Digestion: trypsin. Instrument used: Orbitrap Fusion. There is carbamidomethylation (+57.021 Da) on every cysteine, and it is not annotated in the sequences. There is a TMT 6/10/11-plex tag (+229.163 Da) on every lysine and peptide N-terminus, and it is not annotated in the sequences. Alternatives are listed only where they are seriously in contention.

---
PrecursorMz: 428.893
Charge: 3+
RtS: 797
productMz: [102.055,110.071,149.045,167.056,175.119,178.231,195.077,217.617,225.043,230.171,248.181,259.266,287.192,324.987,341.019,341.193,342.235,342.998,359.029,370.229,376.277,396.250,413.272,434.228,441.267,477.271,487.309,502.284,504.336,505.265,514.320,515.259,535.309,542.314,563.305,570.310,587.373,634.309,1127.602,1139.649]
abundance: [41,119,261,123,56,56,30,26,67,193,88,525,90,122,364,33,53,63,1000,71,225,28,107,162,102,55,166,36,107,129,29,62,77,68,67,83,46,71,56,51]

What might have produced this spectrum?
GM(+15.99)AEM(+15.99)QK
Reliability: confident

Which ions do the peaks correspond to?
m/z 102.055: imm(E)
m/z 230.171: whole tag
m/z 287.192: b1
m/z 370.229: b2-CH4SO
m/z 376.277: y1
m/z 434.228: b2
m/z 441.267: b3-CH4SO
m/z 477.271: a3
m/z 487.309: y2-NH3
m/z 504.336: y2
m/z 505.265: b3
m/z 570.310: b4-CH4SO
m/z 587.373: y3-CH4SO
m/z 634.309: b4

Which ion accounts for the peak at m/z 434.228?
The ion observed at m/z 434.228 is b2. It represents the first 2 residues (GM), charge 1+.

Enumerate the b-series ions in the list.
b1, b2, b3 and b4.

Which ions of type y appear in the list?
y1 and y2.

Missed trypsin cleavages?
None present.